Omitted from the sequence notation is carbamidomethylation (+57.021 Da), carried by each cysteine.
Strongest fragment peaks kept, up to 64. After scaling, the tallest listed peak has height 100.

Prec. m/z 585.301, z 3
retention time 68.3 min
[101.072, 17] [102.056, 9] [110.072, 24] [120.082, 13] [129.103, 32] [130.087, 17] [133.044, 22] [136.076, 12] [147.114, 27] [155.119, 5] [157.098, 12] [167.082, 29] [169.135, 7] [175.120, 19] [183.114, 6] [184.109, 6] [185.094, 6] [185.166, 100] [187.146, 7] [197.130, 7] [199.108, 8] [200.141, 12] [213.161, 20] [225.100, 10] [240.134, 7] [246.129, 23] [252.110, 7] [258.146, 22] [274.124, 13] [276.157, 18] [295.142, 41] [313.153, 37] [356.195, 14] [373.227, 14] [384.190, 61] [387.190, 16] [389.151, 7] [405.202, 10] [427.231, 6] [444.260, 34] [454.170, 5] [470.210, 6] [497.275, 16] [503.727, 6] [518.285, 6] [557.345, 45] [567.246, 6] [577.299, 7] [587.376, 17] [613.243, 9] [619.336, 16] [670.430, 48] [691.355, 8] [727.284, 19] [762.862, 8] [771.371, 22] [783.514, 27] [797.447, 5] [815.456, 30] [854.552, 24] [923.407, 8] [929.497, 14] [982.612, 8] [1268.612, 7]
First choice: VICLDSHNPVTIEEK [99%]
Elemental formula: C75H124N20O26S
Calculated monoisotopic mass: 1752.8716 Da
Matched intensity: 40%
Protein match: Carnitine O-acetyltransferase, mitochondrial (CAT2, Q5AMQ5)
Protein's organism: Candida albicans
Measured neutral mass: 1752.881 Da
Order not fixed by the main ion series: V1-I2, S6-H7, P9-V10
Ion assignments: y1 147.114, y2 276.157, y3 405.202, y4 518.285, y5 619.336, y7 815.456, y8 929.497, y10^2+ 577.299, y11 1268.612, y12^2+ 691.355, y13^2+ 771.371, b2 213.161, y1-H2O 129.103, y1-NH3 130.087, y2-H2O 258.146, y3-H2O 387.190, y7-H2O 797.447, y13-NH3^2+ 762.862, a2 185.166, internal-CLD 389.151, internal-DSHN 454.170, imm(E) 102.056, imm(H) 110.072, imm(C(cam)) 133.044

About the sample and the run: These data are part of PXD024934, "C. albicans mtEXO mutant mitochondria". The sample comes from Candida albicans. Sample conditions: material: isolated mitochondria; extract: FASP trypsin digest. Protease: trypsin. MS instrument: LTQ Orbitrap Elite | fragmentation: HCD.